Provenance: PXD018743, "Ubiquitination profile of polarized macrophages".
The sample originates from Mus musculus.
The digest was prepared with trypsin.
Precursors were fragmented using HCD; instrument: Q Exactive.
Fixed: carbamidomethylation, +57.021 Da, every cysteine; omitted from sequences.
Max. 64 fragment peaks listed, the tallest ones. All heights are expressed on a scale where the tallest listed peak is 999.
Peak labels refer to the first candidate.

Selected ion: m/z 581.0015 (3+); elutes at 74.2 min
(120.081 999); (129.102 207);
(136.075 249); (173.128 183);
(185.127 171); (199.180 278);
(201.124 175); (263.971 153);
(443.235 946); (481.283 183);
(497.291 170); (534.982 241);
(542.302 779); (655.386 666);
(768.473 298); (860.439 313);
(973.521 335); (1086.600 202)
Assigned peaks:
y4	443.235
y5	542.302
y6	655.386
y7	768.473
b6	860.439
b7	973.521
b8	1086.600
F immonium	120.081
First choice: FW(diox)RPQLLLLVGNPR
P(correct): 35%